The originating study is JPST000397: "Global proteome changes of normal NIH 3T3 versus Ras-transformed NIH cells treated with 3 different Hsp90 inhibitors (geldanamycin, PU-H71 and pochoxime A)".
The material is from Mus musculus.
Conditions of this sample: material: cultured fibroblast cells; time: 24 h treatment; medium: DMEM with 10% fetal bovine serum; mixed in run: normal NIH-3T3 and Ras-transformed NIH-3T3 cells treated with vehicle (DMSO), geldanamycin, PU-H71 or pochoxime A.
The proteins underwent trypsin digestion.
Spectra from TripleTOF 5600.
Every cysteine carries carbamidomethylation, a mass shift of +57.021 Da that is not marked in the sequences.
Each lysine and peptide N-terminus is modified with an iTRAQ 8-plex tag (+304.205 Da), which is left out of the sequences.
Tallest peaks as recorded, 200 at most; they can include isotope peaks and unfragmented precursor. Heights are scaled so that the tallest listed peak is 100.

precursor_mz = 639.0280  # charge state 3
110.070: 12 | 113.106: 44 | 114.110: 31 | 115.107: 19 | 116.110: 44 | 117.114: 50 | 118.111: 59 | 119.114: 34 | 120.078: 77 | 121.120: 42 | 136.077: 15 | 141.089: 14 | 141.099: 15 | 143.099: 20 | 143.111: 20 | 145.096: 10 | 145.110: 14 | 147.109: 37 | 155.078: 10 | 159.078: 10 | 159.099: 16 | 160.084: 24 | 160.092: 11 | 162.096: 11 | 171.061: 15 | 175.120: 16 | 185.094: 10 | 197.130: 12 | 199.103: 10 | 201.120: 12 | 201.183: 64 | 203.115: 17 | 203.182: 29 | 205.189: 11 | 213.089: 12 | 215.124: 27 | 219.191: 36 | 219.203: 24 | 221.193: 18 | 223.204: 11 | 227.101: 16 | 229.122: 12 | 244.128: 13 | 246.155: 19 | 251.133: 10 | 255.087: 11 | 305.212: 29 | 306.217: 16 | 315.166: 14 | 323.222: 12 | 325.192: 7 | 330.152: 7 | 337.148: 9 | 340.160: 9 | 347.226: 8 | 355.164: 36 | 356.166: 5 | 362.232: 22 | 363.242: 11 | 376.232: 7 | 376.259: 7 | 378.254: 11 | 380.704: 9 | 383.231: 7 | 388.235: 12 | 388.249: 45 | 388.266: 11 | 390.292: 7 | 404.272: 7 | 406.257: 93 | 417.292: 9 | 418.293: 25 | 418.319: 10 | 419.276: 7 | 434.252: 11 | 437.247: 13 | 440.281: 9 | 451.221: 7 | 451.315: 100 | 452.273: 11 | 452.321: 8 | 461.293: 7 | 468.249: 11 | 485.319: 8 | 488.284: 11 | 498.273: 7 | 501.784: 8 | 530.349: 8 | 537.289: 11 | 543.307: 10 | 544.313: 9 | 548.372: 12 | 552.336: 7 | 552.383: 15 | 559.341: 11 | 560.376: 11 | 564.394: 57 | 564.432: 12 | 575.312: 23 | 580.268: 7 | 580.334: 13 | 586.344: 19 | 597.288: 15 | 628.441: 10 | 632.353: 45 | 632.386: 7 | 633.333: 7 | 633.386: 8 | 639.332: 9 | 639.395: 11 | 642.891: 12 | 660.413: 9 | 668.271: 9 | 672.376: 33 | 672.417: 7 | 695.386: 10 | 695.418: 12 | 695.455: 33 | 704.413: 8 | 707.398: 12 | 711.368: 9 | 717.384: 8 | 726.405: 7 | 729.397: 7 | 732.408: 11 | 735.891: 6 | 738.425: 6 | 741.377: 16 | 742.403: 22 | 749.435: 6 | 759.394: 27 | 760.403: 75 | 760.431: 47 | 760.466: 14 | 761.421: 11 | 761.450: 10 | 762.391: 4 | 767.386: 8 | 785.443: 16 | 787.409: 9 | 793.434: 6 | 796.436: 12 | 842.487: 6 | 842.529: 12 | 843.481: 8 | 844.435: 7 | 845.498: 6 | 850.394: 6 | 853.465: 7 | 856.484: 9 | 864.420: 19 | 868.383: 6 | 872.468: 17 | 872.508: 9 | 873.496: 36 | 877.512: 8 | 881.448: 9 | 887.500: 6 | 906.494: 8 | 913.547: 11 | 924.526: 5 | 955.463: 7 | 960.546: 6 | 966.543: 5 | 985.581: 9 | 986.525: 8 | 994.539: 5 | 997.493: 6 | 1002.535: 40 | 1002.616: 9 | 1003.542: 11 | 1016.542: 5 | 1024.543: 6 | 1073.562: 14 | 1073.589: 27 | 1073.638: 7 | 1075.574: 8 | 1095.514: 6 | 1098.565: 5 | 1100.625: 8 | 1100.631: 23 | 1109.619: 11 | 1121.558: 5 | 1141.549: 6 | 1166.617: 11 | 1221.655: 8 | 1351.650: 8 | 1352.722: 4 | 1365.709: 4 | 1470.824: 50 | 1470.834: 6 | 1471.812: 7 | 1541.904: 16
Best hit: TPEQLEAFMLK (confidence 99%)
PTMs: only the fixed ones | Theoretical neutral mass: 1914.0746 Da | Precursor mass error: -6.5 ppm | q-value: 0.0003 | Order not shown by the fragments: P2-E3
Annotation: 113.106 reporter ion | 114.110 reporter ion | 115.107 reporter ion | 116.110 reporter ion | 117.114 reporter ion | 118.111 reporter ion | 119.114 reporter ion | 121.120 reporter ion | 305.212 intact tag | 406.257 b1 | 451.315 y1 | 452.321 y1 13C | 564.394 y2 | 597.288 int. PEQLE | 632.353 b3 | 695.455 y3 | 742.403 b4-H2O | 760.403 b4 | 845.498 a5 | 856.484 b5-NH3 | 873.496 b5 | 913.547 y5 | 1002.535 b6 | 1003.542 b6 13C | 1073.589 b7